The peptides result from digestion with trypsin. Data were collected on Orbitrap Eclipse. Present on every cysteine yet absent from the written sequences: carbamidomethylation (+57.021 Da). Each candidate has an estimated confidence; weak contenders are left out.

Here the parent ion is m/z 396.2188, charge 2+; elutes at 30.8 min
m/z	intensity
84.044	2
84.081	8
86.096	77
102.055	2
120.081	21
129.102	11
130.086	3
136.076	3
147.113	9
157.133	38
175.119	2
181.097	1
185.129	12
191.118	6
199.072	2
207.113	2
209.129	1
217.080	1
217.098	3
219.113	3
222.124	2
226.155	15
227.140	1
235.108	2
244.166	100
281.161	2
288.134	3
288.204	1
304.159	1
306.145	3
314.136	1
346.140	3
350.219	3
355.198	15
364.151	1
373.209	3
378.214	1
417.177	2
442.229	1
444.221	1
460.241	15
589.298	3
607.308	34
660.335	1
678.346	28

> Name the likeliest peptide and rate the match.
LAFSEPK
ID confidence: very high, 99%
Alternatives: none

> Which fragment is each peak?
immonium E-H2O at 84.044, immonium K-NH3 at 84.081, immonium L/I at 86.096, immonium E at 102.055, immonium F at 120.081, y1-H2O at 129.102, y1-NH3 at 130.086, y1 at 147.113, a2 at 157.133, b2 at 185.129, int. AF-CO at 191.118, int. FS-CO at 207.113, int. FS-H2O at 217.098, int. AF at 219.113, y2-H2O at 226.155, y2-NH3 at 227.140, int. FS at 235.108, y2 at 244.166, int. AFS-H2O at 288.134, y5++ at 304.159, int. AFS at 306.145, int. SEP at 314.136, int. FSE-H2O at 346.140, y3-H2O at 355.198, int. FSE at 364.151, y3 at 373.209, y4-H2O at 442.229, y4 at 460.241, y5-H2O at 589.298, y5 at 607.308, y6-H2O at 660.335, y6 at 678.346